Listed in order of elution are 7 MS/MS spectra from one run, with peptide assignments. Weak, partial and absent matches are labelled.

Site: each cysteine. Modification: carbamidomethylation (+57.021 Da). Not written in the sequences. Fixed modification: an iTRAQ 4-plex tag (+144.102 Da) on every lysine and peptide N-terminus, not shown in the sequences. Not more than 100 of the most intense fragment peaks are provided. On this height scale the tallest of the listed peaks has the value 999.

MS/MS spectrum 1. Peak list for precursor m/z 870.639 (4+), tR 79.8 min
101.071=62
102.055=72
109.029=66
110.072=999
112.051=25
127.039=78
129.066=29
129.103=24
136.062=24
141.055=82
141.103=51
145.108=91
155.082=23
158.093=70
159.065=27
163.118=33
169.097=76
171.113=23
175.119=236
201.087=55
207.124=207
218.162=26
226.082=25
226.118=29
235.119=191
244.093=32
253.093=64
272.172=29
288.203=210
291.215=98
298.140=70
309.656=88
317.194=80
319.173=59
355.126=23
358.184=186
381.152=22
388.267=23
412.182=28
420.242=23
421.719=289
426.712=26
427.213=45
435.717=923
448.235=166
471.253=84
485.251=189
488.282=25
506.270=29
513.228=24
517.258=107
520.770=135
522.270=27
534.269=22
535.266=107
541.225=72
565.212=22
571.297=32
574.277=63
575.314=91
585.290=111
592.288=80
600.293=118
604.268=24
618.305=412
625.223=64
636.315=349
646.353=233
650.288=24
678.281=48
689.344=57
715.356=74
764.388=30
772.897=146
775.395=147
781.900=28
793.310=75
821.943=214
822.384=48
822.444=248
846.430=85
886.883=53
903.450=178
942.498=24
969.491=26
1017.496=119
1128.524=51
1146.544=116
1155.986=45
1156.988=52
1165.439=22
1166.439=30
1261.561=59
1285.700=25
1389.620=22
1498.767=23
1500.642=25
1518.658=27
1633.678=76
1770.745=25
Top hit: TAMSTPHVAEPAENEHDEQDENGAEASAELR
Chance of being right: 0.99
Annotation: 110.072 = Imm-H, 435.717 = b7++, 618.305 = b5-H2O, 636.315 = b5, 175.119 = y1, 646.353 = y6, 288.203 = y2, 207.124 = internal PH-CO, 235.119 = internal PH, 485.251 = b8++, 903.450 = y9, 448.235 = b3, 775.395 = y7, 520.770 = b9++, 1017.496 = y10, 1146.544 = y11, 585.290 = b10++, 535.266 = b4, 517.258 = b4-H2O, 575.314 = y5, 145.108 = tag ion, 846.430 = y8, 471.253 = y4-NH3, 317.194 = b2, 169.097 = internal PA, 1633.678 = y15, 715.356 = b6-H2O, 102.055 = Imm-E, 541.225 = internal PAENE, 158.093 = y1-NH3, 298.140 = internal AEP, 253.093 = internal HD, 101.071 = Imm-Q, 1261.561 = y12, 201.087 = internal AE, 141.103 = internal PA-CO, 1128.524 = y11-H2O, 678.281 = internal PAENEH, 1155.986 = y21++, 244.093 = internal EN, 129.066 = internal GA, 412.182 = internal PAEN, 1518.658 = y14, 426.712 = b7-H2O++, 218.162 = a1, 969.491 = b8, 1500.642 = y14-H2O, 488.282 = y4, 1770.745 = y16, 226.082 = internal EN-H2O, 171.113 = internal VA, 420.242 = a3, 1389.620 = y13, 534.269 = internal PHVAE, 381.152 = internal NEH

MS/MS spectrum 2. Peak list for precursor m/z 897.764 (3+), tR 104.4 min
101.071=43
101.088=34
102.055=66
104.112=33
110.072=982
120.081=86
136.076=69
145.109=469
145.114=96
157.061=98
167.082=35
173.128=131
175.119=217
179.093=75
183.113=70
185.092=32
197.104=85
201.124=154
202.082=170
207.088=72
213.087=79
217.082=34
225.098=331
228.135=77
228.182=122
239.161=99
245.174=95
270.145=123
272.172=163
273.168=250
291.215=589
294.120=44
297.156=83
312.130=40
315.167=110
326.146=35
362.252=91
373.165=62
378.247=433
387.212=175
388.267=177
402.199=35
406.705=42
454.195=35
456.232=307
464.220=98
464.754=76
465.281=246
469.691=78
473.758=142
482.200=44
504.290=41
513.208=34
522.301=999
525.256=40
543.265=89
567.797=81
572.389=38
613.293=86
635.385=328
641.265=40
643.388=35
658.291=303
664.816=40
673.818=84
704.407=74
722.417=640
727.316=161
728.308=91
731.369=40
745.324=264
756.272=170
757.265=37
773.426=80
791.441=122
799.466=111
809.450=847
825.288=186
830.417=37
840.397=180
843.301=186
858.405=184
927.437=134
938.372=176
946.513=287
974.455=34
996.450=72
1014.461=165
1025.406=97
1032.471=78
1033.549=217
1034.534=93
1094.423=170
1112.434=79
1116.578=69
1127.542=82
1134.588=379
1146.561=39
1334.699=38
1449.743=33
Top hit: QNS[+79.9663]SDSISSLNSITSHSSIGSSK
Chance of being right: 0.85
Competing matches: QNSS[+79.9663]DSISSLNSITSHSSIGSSK 0.15
Same sequence; the site is what is uncertain.
Annotation for the first candidate: 522.301 = y4, 110.072 = Imm-H, 809.450 = y7, 722.417 = y6, 291.215 = y1, 145.109 = tag ion, 378.247 = y2, 1134.588 = y10, 225.098 = internal SH, 635.385 = y5, 456.232 = b3-H3PO4, 658.291 = b5-H3PO4, 946.513 = y8, 745.324 = b6-H3PO4, 273.168 = b1, 465.281 = y3, 1033.549 = y9, 843.301 = b6, 825.288 = b6-H2O, 858.405 = b7-H3PO4, 938.372 = b7-H2O, 387.212 = b2, 756.272 = b5, 202.082 = internal NS, 201.124 = internal SI, 473.758 = y8++, 173.128 = internal SI-CO, 791.441 = y7-H2O, 315.167 = internal SLN, 1025.406 = b8-H2O, 245.174 = a1, 543.265 = b4-H3PO4, 197.104 = internal SH-CO, 297.156 = internal SLN-H2O, 567.797 = y10++, 1112.434 = b9-H2O, 1032.471 = b9-H3PO4, 228.135 = internal LN, 464.754 = y8-H2O++, 704.407 = y6-H2O, 207.088 = internal SH-H2O, 183.113 = internal SI-H2O, 1116.578 = y10-H2O, 294.120 = internal SHS-H2O, 101.071 = Imm-Q, 504.290 = y4-H2O, 312.130 = internal SHS, 1334.699 = y12, 402.199 = internal SSLN, 326.146 = internal TSH

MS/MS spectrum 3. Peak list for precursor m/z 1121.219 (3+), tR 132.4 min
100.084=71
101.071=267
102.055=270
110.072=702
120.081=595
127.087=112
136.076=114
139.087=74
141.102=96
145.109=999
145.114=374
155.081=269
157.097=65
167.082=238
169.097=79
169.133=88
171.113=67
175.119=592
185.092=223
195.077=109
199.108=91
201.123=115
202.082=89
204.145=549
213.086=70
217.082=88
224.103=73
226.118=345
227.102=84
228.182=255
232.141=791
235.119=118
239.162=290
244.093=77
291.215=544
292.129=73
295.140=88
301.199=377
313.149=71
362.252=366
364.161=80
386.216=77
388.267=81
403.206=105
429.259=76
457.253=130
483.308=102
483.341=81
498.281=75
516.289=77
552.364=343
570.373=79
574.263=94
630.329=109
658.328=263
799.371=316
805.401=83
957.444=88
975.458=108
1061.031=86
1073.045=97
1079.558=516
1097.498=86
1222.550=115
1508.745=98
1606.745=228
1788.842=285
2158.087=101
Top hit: SPGASNFSTLPKIS[+79.9663]PSSLSNNYNNINNR
Chance of being right: 0.80
Annotation: 145.109 = tag ion, 232.141 = b1, 120.081 = Imm-F, 175.119 = y1, 204.145 = a1, 1079.558 = y18-H3PO4++, 301.199 = a2, 226.118 = internal PGA, 1788.842 = y16-H3PO4, 658.328 = b6, 1606.745 = y14, 457.253 = b4, 1222.550 = y10, 136.076 = Imm-Y, 630.329 = y5, 975.458 = b9-H2O, 403.206 = y3, 2158.087 = y18-H3PO4, 574.263 = internal PGASNF, 805.401 = b7, 483.341 = internal LPK, 516.289 = y4, 386.216 = b3, 429.259 = a4, 498.281 = y4-H2O, 313.149 = internal PGAS

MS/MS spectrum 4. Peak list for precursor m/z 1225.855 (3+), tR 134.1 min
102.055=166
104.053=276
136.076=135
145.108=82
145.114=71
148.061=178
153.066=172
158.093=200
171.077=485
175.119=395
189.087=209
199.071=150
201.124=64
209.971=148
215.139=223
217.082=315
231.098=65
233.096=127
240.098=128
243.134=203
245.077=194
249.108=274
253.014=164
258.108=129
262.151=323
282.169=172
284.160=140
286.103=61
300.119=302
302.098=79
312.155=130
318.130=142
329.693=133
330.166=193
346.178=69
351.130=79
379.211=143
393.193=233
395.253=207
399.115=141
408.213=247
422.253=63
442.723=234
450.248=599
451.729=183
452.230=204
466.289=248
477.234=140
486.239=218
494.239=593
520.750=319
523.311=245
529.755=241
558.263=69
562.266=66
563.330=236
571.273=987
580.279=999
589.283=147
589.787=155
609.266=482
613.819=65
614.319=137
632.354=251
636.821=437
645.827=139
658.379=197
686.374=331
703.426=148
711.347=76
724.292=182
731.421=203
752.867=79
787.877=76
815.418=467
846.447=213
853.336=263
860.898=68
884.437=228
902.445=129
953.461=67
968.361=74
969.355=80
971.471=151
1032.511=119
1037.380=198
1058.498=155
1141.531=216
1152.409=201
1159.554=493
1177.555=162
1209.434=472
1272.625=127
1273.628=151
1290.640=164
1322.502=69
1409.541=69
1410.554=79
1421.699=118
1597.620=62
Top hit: HLAGYESSSTLMTSELESTSLGDS[+79.9663]DEDDTMSR
Chance of being right: 0.99
Annotation: 580.279 = b10-H2O++, 494.239 = y4, 1159.554 = b10-H2O, 171.077 = internal ST-H2O, 609.266 = y5, 1209.434 = y11-H3PO4, 815.418 = b6, 636.821 = b11-H2O++, 175.119 = y1, 686.374 = b5, 262.151 = y2, 217.082 = internal ES, 300.119 = internal TSE-H2O, 104.053 = Imm-M, 853.336 = y7, 466.289 = b3, 408.213 = b6++, 523.311 = b4, 529.755 = b9-H2O++, 442.723 = b7-H2O++, 393.193 = y3, 884.437 = b7-H2O, 215.139 = internal TL, 486.239 = b8-H2O++, 189.087 = internal ST, 395.253 = b2, 452.230 = b7++ isotope, 243.134 = internal EL, 1152.409 = y10-H3PO4, 158.093 = y1-NH3, 1037.380 = y9-H3PO4, 658.379 = a5, 245.077 = internal DE, 330.166 = internal SEL, 451.729 = b7++, 724.292 = y6, 282.169 = b1, 102.055 = Imm-E, 1290.640 = b11, 1177.555 = b10, 1058.498 = b9-H2O, 589.787 = b10++ isotope, 971.471 = b8-H2O, 1273.628 = b11-H2O isotope, 199.071 = internal ES-H2O, 589.283 = b10++, 318.130 = internal TSE, 645.827 = b11++, 136.076 = Imm-Y, 312.155 = internal SEL-H2O, 902.445 = b7, 1272.625 = b11-H2O, 233.096 = internal MT, 145.108 = tag ion, 1410.554 = y13-H3PO4 isotope, 752.867 = b13-H2O++, 711.347 = b12++, 968.361 = y8, 1409.541 = y13-H3PO4, 346.178 = internal TLM, 860.898 = b15-H2O++, 201.124 = internal SL, 1597.620 = y15-H3PO4

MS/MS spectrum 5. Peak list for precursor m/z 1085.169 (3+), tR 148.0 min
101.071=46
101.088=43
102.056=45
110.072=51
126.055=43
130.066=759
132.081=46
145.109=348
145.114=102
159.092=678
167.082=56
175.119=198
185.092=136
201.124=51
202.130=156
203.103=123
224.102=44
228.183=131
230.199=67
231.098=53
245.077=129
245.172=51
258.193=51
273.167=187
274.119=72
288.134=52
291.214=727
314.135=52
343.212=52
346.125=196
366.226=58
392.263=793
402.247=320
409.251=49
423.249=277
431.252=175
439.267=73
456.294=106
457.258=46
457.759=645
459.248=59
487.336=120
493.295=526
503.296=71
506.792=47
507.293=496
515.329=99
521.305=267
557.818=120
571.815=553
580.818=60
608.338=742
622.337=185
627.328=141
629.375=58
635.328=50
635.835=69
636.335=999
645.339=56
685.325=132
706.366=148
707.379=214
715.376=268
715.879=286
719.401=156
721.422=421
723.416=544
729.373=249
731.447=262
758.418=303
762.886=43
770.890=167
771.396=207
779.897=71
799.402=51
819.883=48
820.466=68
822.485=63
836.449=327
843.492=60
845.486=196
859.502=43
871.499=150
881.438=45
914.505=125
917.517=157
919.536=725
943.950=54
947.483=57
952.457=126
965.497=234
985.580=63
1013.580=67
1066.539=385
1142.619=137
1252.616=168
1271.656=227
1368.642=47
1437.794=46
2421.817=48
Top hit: GAWKNS[+79.9663]VEEWTTEDWTEDLSETK
Chance of being right: 0.99
Annotation: 636.335 = b9-H3PO4++, 392.263 = y2, 608.338 = y4, 291.214 = y1, 159.092 = Imm-W, 457.759 = b6-H3PO4++, 571.815 = b8-H3PO4++, 507.293 = b7-H3PO4++, 721.422 = y5, 1066.539 = y8, 145.109 = tag ion, 836.449 = y6, 423.249 = b5++, 521.305 = y3, 731.447 = b4, 729.373 = b10-H3PO4++, 965.497 = y7, 1271.656 = b9-H3PO4, 845.486 = b5, 346.125 = internal TED, 273.167 = b2, 431.252 = a3, 1252.616 = y9, 202.130 = b1, 1142.619 = b8-H3PO4, 185.092 = internal TT-H2O, 685.325 = b9++, 245.077 = internal ED, 952.457 = b14-H3PO4++, 914.505 = b6-H3PO4, 203.103 = internal TT, 503.296 = y3-H2O, 779.897 = b11-H3PO4++, 1013.580 = b7-H3PO4, 459.248 = b3, 366.226 = b4++, 947.483 = y7-H2O, 231.098 = internal TE, 288.134 = internal WT, 201.124 = internal LS, 245.172 = a2, 819.883 = b11-H2O++, 102.056 = Imm-E

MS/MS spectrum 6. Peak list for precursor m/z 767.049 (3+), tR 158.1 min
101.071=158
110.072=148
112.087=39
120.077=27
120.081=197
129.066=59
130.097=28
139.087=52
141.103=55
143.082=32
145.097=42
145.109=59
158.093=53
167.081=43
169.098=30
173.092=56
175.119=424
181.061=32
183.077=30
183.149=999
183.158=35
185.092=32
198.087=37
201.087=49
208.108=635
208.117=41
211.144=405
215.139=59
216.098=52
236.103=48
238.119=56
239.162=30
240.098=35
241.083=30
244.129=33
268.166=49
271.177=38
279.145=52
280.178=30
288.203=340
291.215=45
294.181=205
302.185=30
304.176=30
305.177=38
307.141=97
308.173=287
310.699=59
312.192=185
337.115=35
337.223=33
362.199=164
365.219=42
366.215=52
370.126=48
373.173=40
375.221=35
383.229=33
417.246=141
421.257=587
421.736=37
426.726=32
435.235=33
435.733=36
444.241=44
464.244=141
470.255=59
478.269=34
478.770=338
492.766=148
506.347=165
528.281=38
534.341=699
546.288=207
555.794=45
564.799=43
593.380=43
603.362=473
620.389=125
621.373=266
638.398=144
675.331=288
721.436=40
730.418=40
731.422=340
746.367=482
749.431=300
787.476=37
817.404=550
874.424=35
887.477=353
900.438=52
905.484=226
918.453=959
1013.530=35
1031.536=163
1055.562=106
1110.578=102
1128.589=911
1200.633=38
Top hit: YLLSQSS[+79.9663]PAPLTAAEEELR
Chance of being right: 0.70
Competing matches: YLLSQS[+79.9663]SPAPLTAAEEELR 0.30
Same sequence; the site is what is uncertain.
Annotation for the first candidate: 183.149 = internal PL-CO, 918.453 = y8, 1128.589 = y10, 534.341 = b3, 421.257 = b2, 817.404 = y7, 746.367 = y6, 603.362 = b4-H2O, 175.119 = y1, 211.144 = internal PL, 731.422 = b5-H2O, 288.203 = y2, 749.431 = b5, 675.331 = y5, 308.173 = b1, 621.373 = b4, 905.484 = b7-H3PO4, 546.288 = y4, 294.181 = internal PLT-H2O, 312.192 = internal PLT, 506.347 = a3, 1031.536 = y9, 101.071 = Imm-Q, 417.246 = y3, 1110.578 = y10-H2O, 145.109 = tag ion, 215.139 = internal LT, 173.092 = internal TA, 141.103 = internal PA-CO, 158.093 = y1-NH3, 900.438 = y8-H2O, 216.098 = internal SQ, 201.087 = internal AE, 555.794 = y10-H2O++, 564.799 = y10++, 593.380 = a4, 145.097 = internal TA-CO, 721.436 = a5, 373.173 = internal TAAE, 112.087 = Imm-R-NH3, 528.281 = y4-H2O, 271.177 = y2-NH3, 198.087 = internal SQ-H2O, 1013.530 = y9-H2O, 383.229 = internal APLT, 244.129 = internal TAA, 143.082 = internal AA, 169.098 = internal PA, 280.178 = a1, 183.077 = internal AE-H2O

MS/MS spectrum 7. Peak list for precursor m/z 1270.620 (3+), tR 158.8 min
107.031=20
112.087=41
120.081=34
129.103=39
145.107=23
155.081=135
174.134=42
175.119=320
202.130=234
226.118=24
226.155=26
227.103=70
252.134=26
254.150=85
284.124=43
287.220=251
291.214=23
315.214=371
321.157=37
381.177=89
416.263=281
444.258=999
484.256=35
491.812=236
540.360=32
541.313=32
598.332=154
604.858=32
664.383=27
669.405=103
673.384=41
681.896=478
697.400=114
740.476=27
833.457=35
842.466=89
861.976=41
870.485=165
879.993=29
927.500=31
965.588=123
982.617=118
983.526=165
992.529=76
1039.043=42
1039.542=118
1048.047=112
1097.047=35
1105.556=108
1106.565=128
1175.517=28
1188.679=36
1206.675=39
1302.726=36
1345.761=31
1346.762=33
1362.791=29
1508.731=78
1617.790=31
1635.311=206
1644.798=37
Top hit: GLEPGVFTLAEEDDEPEGPPGS[+79.9663]PGPEPQTVLLRR
Chance of being right: 0.90
Annotation: 444.258 = b3, 681.896 = y12++, 315.214 = b2, 175.119 = y1, 416.263 = a3, 287.220 = a2, 491.812 = y8++, 202.130 = b1, 983.526 = y19-H3PO4++, 870.485 = y17-H3PO4++, 598.332 = b5, 155.081 = internal PG, 965.588 = y8-NH3, 982.617 = y8, 697.400 = b6, 1048.047 = y20-H3PO4++, 1105.556 = y21-H3PO4++, 669.405 = a6, 381.177 = internal PEGP, 254.150 = internal PGV, 227.103 = internal EP, 284.124 = internal EPG, 174.134 = a1, 112.087 = Imm-R-NH3, 673.384 = y12-NH3++, 1097.047 = y20++, 120.081 = Imm-F, 1346.762 = y12-NH3 isotope, 540.360 = y4-NH3, 541.313 = b4, 604.858 = y10++, 1345.761 = y12-NH3, 1617.790 = b14, 927.500 = b8-H2O, 1362.791 = y12, 740.476 = y6-NH3, 252.134 = internal GPP, 226.118 = internal PQ

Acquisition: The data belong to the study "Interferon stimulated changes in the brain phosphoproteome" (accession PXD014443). The sample originates from Mus musculus. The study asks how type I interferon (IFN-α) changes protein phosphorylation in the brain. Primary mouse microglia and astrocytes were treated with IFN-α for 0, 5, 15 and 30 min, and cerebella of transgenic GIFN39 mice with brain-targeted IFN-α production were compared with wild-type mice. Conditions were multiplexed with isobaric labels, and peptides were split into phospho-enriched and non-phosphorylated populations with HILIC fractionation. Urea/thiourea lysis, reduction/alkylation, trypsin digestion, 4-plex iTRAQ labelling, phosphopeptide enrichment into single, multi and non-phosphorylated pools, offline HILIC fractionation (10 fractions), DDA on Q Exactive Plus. Experimental condition: material: primary astrocytes; extract: singly phosphorylated peptides; fraction: 2. Cleaved with trypsin.